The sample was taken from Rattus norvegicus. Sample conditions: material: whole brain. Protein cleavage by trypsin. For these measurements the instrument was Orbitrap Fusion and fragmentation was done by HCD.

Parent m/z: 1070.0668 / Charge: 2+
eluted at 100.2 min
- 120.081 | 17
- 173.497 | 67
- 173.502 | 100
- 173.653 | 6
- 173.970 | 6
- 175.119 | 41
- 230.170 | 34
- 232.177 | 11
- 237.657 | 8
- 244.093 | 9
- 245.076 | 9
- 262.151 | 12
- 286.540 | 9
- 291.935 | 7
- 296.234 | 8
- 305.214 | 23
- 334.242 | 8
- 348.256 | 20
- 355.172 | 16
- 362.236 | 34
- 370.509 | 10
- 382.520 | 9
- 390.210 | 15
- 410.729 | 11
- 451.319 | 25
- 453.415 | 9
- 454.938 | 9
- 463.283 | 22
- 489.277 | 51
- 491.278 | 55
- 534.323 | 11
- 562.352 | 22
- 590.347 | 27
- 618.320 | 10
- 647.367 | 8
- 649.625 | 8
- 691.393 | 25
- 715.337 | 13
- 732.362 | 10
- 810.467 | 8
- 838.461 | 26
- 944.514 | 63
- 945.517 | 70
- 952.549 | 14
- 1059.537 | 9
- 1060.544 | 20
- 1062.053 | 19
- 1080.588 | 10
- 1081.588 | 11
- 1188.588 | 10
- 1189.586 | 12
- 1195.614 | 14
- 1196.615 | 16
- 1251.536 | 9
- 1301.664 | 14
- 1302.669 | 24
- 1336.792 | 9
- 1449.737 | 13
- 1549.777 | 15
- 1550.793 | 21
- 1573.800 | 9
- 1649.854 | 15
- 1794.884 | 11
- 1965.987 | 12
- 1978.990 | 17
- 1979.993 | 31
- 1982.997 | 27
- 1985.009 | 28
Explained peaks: [(175.119, "y1"), (262.151, "y2"), (390.210, "y3"), (489.277, "y4"), (618.320, "y5"), (732.362, "y6"), (944.514, "y8"), (1059.537, "y9"), (1188.588, "y10"), (1301.664, "y11"), (1549.777, "y13"), (362.236, "b1"), (491.278, "b2"), (590.347, "b3"), (691.393, "b4"), (838.461, "b5"), (1080.588, "b7"), (1195.614, "b8"), (715.337, "y6-17"), (334.242, "a1"), (463.283, "a2"), (562.352, "a3"), (810.467, "a5"), (120.081, "immonium F"), (305.214, "tag ion"), (945.517, "y8 13C"), (1081.588, "b7 13C"), (1189.586, "y10 13C"), (1196.615, "b8 13C"), (1550.793, "y13 13C")]
Proposed peptides:
* (+304.21)-GEVTFLEDVLNEVQSR 0.99
Mods: a TMTpro tag on the N-terminus; Calculated monoisotopic mass: 2138.1180 Da; Error: +0.5 ppm; Taxon: Rattus norvegicus; Observed mass: 2138.119 Da; Residues the ladder does not order: V9-L10